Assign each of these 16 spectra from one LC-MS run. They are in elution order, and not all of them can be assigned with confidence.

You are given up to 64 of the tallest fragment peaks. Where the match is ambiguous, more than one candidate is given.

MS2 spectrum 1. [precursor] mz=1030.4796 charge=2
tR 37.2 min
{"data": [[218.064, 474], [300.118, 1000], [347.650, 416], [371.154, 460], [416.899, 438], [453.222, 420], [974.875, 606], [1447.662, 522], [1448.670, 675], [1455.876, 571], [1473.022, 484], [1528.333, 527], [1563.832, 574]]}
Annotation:
1447.662	y13
300.118	b3
371.154	b4
1448.670	y13+i
Putative peptide: [Acetyl]-ADAANKPTTENNNEDASKK
Estimated probability: 0.60

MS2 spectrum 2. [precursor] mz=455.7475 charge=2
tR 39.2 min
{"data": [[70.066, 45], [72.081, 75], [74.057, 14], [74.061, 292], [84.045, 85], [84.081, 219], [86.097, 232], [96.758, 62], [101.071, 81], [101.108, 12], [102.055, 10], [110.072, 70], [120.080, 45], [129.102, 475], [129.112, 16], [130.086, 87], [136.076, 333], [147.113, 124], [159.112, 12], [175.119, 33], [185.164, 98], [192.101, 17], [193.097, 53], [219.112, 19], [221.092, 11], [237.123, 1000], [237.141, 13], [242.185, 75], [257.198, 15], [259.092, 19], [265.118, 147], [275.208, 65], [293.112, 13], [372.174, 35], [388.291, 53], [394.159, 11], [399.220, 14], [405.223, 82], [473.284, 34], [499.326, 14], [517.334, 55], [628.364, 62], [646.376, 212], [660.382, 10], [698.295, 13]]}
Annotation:
147.113	y1
275.208	y2
388.291	y3
517.334	y4
646.376	y5
405.223	y6²⁺
265.118	b2
394.159	b3
129.102	y1-H2O
130.086	y1-NH3
257.198	y2-H2O
499.326	y4-H2O
628.364	y5-H2O
74.061	a1
237.123	a2
242.185	int(LK)
259.092	int(EE)
293.112	int(YE)
372.174	int(EEL)
84.045	immonium E-H2O
84.081	immonium K-NH3
86.097	immonium L/I
101.108	immonium K
102.055	immonium E
136.076	immonium Y
Putative peptide: TYEELKK
Estimated probability: 0.99

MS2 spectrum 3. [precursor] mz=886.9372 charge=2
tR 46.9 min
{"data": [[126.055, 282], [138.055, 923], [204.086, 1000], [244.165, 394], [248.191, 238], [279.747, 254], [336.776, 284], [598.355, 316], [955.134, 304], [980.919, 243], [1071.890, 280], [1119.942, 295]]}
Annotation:
244.165	y2
598.355	y5
Putative peptide: TSESIAQQSNEPEKPK
Estimated probability: 0.60

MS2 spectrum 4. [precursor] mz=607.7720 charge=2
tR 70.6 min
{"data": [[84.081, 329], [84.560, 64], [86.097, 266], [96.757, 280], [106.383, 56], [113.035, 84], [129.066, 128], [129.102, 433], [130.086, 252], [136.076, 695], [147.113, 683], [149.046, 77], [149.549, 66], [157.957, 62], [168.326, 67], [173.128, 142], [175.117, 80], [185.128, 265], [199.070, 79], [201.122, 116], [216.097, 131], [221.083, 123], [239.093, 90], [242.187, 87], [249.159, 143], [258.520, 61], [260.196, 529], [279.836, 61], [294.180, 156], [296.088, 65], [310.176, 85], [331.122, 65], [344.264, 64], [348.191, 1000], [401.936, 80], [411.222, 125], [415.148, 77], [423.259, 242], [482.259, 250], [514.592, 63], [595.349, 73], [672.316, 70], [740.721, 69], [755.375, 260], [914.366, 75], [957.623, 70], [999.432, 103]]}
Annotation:
147.113	y1
310.176	y2
411.222	y3
482.259	y4
595.349	y5
755.375	y6
999.432	y8
216.097	b2
331.122	b3
129.102	y1-H2O
130.086	y1-NH3
199.070	b2-NH3
84.081	immonium K-NH3
86.097	immonium L/I
136.076	immonium Y
Putative peptide: TNDEC[Carbamidomethyl]IATYK
Estimated probability: 0.99

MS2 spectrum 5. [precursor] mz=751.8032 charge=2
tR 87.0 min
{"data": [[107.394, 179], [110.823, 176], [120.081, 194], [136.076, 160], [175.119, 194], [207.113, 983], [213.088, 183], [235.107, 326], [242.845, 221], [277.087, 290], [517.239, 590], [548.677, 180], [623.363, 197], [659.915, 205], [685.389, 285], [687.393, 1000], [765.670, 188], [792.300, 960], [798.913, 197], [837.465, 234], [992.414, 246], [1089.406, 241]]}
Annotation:
175.119	y1
517.239	y4
792.300	y6
992.414	y8
235.107	b2
207.113	a2
120.081	immonium F
Putative peptide: SFEM[Oxidation]SIC[Carbamidomethyl]DNNNR
Estimated probability: 0.90

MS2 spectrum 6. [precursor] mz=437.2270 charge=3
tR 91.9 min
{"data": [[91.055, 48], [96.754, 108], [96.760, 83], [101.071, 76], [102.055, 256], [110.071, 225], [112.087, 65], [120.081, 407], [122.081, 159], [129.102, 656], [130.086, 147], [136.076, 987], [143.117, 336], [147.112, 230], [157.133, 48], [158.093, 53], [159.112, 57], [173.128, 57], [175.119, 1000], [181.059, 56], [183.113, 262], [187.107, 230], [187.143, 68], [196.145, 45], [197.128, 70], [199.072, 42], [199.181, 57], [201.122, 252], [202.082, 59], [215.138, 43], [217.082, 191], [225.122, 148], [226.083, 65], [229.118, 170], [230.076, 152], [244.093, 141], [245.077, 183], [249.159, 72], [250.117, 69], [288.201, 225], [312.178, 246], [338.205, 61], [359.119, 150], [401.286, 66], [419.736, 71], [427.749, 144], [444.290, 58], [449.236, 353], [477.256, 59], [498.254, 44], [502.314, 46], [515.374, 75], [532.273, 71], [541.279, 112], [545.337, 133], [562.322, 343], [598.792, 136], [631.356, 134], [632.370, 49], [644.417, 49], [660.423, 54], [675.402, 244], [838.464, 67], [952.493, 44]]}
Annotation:
175.119	y1
312.178	y2
449.236	y3
225.122	y3²⁺
562.322	y4
675.402	y5
338.205	y5²⁺
838.464	y6
419.736	y6²⁺
541.279	y8²⁺
598.792	y9²⁺
229.118	b2
158.093	y1-NH3
532.273	y8-H2O²⁺
201.122	a2
217.082	int(DE-CO)
226.083	int(EN-H2O)
244.093	int(EN)
245.077	int(DE)
359.119	int(DEN)
102.055	immonium E
110.071	immonium H
112.087	immonium R-NH3
136.076	immonium Y
Putative peptide: LDENYLLHHR
Estimated probability: 0.99

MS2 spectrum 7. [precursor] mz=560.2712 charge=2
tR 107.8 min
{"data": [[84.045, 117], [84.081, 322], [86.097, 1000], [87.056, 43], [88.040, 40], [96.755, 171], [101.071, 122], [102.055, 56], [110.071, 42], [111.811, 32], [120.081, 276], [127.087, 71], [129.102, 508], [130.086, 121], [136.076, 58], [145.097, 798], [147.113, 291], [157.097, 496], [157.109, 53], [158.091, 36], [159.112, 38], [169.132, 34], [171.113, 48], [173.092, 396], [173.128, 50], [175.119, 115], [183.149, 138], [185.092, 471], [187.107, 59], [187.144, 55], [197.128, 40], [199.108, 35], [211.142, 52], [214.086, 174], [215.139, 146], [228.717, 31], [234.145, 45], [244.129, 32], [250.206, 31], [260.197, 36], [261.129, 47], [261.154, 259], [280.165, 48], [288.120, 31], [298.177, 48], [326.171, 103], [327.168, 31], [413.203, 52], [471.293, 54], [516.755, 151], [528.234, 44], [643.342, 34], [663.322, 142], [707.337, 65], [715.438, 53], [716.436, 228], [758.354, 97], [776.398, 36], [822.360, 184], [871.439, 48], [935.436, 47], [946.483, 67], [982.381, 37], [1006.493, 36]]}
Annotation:
147.113	y1
261.154	y2
707.337	y6
822.360	y7
935.436	y8
516.755	y9²⁺
185.092	b2
298.177	b3
413.203	b4
129.102	y1-H2O
130.086	y1-NH3
244.129	y2-NH3
643.342	y6-CH4SO
280.165	b3-H2O
157.097	a2
326.171	int(PLD)
84.081	immonium K-NH3
86.097	immonium L/I
87.056	immonium N
88.040	immonium D
Putative peptide: SPLDLM[Oxidation]ADNK
Estimated probability: 0.99

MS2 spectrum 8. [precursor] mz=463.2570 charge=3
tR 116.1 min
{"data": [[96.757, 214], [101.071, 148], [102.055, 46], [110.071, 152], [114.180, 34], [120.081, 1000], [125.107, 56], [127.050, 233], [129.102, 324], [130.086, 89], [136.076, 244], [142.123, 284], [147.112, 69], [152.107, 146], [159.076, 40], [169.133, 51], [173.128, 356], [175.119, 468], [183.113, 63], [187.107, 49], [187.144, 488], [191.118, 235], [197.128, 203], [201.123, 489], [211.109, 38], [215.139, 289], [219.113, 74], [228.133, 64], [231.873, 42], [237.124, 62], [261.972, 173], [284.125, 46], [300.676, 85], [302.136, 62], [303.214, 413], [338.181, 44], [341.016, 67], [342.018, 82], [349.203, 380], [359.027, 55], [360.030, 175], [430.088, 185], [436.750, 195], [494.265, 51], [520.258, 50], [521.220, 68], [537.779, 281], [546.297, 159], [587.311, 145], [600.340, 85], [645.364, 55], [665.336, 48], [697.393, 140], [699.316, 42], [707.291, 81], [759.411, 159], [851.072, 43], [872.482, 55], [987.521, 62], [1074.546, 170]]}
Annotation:
175.119	y1
303.214	y2
546.297	y4
645.364	y5
759.411	y6
872.482	y7
436.750	y7²⁺
987.521	y8
494.265	y8²⁺
1074.546	y9
537.779	y9²⁺
587.311	y10²⁺
215.139	b2
197.128	b2-H2O
187.144	a2
284.125	int(VSD-H2O)
302.136	int(VSD)
101.071	immonium Q
Putative peptide: LTVSDLNVQDKR
Estimated probability: 0.99

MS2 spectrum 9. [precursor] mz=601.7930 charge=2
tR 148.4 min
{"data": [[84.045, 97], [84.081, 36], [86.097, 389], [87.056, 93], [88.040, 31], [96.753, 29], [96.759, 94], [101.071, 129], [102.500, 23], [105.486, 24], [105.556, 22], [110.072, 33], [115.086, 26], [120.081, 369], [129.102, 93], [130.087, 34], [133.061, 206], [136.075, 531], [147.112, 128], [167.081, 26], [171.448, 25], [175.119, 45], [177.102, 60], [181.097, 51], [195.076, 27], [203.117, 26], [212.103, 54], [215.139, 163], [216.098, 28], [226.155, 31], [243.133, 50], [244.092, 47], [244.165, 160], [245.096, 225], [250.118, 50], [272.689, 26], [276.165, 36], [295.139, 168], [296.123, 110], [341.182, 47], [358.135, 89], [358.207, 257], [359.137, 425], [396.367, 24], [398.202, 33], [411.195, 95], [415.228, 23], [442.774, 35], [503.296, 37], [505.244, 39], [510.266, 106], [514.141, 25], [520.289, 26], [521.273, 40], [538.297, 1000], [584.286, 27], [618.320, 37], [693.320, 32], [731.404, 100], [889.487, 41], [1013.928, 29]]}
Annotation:
133.061	y1
296.123	y2
693.320	y6
212.103	b2
411.195	b4
510.266	b5
195.076	b2-NH3
87.056	a1
84.045	immonium Q-NH3
101.071	immonium Q
136.075	immonium Y
Putative peptide: NPAQVPSVNYN
Estimated probability: 0.98

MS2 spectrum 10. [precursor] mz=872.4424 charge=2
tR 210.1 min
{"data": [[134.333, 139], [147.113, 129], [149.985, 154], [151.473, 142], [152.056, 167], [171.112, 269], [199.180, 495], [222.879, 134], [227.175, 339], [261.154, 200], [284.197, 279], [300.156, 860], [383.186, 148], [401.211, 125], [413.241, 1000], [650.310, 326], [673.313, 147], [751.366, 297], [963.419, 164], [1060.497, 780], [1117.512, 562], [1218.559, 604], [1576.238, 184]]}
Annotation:
147.113	y1
261.154	y3
650.310	y6
751.366	y7
1060.497	y10
1117.512	y11
1218.559	y12
227.175	b2
284.197	b3
413.241	b4
199.180	a2
171.112	int(LG)
300.156	int(LGE)
Putative peptide: LLGEITGPPDTPYEGGK
Estimated probability: 0.99

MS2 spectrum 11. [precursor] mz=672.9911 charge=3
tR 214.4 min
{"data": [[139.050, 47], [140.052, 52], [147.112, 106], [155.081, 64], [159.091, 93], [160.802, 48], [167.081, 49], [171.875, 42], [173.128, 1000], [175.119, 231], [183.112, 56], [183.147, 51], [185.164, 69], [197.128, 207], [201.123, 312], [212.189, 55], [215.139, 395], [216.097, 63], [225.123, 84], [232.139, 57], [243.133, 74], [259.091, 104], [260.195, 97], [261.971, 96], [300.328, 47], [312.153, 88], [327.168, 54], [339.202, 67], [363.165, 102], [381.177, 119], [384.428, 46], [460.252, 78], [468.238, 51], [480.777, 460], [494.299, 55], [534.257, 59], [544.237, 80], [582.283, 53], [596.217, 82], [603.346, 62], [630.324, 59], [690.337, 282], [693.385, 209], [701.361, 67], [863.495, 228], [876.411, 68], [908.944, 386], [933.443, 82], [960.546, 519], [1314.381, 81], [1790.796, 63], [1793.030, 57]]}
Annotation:
147.112	y1
260.195	y2
494.299	y4
693.385	y6
863.495	y8
960.546	y9
480.777	y9²⁺
243.133	b2
225.123	b2-H2O
312.153	b3-H2O
215.139	a2
339.202	int(PGLA)
363.165	int(AQY)
630.324	int(PGLAQY)
Putative peptide: EISSYSETC[Carbamidomethyl]PGLAQYAIK
Estimated probability: 0.90

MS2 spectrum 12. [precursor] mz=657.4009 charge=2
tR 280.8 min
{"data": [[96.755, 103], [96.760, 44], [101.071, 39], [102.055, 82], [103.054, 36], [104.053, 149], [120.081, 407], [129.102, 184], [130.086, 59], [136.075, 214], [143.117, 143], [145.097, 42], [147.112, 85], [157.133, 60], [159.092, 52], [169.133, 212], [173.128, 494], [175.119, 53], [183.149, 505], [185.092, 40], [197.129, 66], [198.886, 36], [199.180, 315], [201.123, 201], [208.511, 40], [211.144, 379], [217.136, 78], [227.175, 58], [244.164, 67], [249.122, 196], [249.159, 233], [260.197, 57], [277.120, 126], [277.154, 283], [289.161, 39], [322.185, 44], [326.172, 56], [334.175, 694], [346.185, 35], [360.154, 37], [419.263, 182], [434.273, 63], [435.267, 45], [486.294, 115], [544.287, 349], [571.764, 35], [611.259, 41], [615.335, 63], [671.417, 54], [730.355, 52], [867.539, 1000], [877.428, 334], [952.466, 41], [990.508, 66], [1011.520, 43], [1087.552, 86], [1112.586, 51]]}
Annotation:
175.119	y1
289.161	y2
671.417	y6
867.539	y8
434.273	y8²⁺
277.154	b2
334.175	b3
249.159	a2
136.075	immonium Y
Putative peptide: LYGIPVVVAINR
Estimated probability: 0.99

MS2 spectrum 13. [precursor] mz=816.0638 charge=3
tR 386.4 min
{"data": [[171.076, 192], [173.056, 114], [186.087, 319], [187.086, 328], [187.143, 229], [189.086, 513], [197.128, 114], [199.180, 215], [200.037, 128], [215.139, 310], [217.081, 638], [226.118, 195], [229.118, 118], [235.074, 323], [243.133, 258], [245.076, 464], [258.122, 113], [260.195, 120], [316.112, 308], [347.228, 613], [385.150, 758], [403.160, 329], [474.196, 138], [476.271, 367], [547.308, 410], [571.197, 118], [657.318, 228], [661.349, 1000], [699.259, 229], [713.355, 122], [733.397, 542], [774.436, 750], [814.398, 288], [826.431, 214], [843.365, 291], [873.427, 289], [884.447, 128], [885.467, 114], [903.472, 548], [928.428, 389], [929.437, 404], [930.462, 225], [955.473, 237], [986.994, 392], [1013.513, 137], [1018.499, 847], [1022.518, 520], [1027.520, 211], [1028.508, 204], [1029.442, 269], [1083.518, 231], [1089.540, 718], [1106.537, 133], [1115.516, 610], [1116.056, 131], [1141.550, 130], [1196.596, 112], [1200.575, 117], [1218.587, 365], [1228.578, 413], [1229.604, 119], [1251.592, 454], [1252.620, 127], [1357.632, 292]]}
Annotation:
260.195	y2
347.228	y3
476.271	y4
547.308	y5
661.349	y6
774.436	y7
903.472	y8
1018.499	y9
1089.540	y10
1218.587	y11
873.427	y15²⁺
986.994	y17²⁺
1022.518	y18²⁺
217.081	b2
403.160	b3
474.196	b4
1115.516	b9
1228.578	b10
1357.632	b11
885.467	y8-H2O
1200.575	y11-H2O
1013.513	y18-H2O²⁺
1106.537	y19-H2O²⁺
385.150	b3-H2O
189.086	a2
186.087	int(AN)
215.139	int(EL-CO)
243.133	int(EL)
245.076	int(DE)
258.122	int(WA)
316.112	int(EAD)
Putative peptide: DTWANLREELEADELNAESLK
Estimated probability: 0.99

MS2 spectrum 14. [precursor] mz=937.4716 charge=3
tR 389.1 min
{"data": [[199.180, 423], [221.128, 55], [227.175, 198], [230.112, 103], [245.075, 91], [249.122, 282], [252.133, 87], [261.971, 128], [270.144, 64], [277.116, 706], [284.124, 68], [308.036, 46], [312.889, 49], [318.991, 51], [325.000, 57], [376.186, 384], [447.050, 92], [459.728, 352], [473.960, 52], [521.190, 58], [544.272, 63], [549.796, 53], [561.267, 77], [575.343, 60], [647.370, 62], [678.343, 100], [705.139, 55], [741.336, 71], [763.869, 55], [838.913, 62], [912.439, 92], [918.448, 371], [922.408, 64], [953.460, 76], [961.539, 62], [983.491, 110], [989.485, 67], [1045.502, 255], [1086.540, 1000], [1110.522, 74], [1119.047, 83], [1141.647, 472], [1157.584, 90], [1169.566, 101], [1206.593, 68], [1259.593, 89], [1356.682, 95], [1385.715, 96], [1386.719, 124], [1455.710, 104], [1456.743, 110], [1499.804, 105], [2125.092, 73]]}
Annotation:
918.448	y8
459.728	y8²⁺
989.485	y9
1086.540	y10
1157.584	y11
678.343	y13²⁺
227.175	b2
983.491	b10
1455.710	b14
1045.502	y20-NH3²⁺
199.180	a2
252.133	int(PTA-H2O)
270.144	int(PTA)
376.186	int(IDF)
Putative peptide: ILGYADAAHAPIDFPTAPAPAMELAMR
Estimated probability: 0.90

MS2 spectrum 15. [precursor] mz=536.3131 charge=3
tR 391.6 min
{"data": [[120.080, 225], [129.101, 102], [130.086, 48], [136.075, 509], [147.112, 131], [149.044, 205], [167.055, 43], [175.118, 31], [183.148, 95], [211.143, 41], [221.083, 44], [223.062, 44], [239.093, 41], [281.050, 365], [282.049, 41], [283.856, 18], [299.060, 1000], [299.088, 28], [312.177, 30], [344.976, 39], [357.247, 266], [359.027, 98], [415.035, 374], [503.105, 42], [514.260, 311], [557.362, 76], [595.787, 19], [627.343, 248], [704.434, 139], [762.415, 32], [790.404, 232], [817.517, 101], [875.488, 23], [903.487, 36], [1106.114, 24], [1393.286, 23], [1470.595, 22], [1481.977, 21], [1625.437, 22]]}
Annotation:
147.112	y1
357.247	y3
557.362	y5
704.434	y6
817.517	y7
514.260	b4
627.343	b5
790.404	b6
903.487	b7
129.101	y1-H2O
130.086	y1-NH3
762.415	a6
875.488	a7
183.148	int(LP-CO)
211.143	int(LP)
120.080	immonium F
136.075	immonium Y
Putative peptide: RLEDIYLFSLPIK
Estimated probability: 0.99

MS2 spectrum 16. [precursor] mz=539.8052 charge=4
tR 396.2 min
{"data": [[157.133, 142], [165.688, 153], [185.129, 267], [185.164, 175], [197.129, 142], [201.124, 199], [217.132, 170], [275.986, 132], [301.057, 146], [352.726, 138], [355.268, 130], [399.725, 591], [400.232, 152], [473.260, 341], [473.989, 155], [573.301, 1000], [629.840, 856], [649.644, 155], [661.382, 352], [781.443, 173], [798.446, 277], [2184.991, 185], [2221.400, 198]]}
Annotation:
661.382	y7
798.446	y8
399.725	y8²⁺
473.260	y9²⁺
573.301	y11²⁺
629.840	y12²⁺
355.268	b3
400.232	b7²⁺
781.443	b7-H2O
157.133	int(LA-CO)
185.129	int(LA)
201.124	int(LS)
Putative peptide: IKLEDLSVLAEFHGISSGLK
Estimated probability: 0.90

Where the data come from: Species sampled: Trichoplax sp. H2. The sample: material: whole animals. Proteins were digested with trypsin. Instrument used: Q Exactive. Fragmentation used: HCD.